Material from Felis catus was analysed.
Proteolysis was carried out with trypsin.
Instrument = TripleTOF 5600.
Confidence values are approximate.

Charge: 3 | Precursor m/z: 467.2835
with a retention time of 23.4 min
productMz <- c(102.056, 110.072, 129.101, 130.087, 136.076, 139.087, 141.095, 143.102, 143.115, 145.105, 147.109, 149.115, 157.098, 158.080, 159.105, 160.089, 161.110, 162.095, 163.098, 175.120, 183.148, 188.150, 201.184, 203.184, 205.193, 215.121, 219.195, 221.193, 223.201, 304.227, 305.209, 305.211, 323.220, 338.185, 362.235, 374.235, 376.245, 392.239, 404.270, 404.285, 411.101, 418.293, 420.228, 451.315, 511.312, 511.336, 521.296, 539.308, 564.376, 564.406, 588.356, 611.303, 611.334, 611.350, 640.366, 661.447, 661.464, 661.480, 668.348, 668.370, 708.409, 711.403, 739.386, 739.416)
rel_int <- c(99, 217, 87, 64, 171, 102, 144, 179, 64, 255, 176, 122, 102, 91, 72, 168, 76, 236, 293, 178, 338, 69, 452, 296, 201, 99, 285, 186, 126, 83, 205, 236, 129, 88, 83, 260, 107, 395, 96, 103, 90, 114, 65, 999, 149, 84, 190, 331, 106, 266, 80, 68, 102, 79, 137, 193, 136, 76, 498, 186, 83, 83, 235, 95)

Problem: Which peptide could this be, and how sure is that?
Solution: (+304.21)-SFEAPIK(+304.21)
Probability correct: 99%

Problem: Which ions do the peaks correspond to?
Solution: y1 at 451.315, y3 at 661.447, b1 at 392.239, b2 at 539.308, b3 at 668.348, b4 at 739.386, b2-H2O at 521.296, a2 at 511.312, tag ion at 305.209

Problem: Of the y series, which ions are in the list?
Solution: y1 and y3.

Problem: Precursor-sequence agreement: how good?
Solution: The computed m/z is 467.2850; the error is therefore -3.2 ppm.